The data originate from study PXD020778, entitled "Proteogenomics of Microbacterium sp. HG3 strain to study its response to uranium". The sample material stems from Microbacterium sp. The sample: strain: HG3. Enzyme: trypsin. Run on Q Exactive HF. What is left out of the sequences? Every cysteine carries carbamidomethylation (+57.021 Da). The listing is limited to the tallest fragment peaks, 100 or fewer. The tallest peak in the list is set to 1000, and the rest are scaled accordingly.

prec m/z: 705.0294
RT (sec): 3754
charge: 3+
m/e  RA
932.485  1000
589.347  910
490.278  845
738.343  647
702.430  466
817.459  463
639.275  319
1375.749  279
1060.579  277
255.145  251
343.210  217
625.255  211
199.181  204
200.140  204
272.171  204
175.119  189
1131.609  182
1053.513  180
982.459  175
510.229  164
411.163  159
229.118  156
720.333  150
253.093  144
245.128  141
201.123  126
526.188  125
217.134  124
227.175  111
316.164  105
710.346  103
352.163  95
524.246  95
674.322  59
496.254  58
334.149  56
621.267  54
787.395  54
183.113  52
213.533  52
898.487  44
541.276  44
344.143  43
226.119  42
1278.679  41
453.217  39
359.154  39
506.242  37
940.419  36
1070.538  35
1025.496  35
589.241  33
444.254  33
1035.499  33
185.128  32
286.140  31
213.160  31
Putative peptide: IDGTHDVPFAKDDIVFAPR - 0.99
Mods: none
Mass error: +1.1 ppm
Bonds covered: 16 of 18
Peak annotations: {"932.49": "y8", "589.35": "y5", "490.28": "y4", "738.34": "b7", "702.43": "y6", "817.46": "y7", "639.28": "b6", "1375.75": "y12", "1060.58": "y9", "255.15": "y2-NH3", "343.21": "y3", "200.14": "int AK", "272.17": "y2", "175.12": "y1", "1131.61": "y10", "1053.51": "b10", "982.46": "b9", "411.16": "int DGTH", "229.12": "b2", "720.33": "b7-H2O", "253.09": "int HD", "245.13": "int PF", "201.12": "a2", "217.13": "int PF-CO", "316.16": "int PFA", "710.35": "a7", "352.16": "int HDV", "524.25": "b5", "496.25": "a5", "621.27": "b6-H2O", "344.14": "int DDI", "1278.68": "y11", "359.15": "int KDD", "506.24": "b5-H2O", "1035.50": "b10-H2O", "286.14": "b3", "213.16": "int IV"}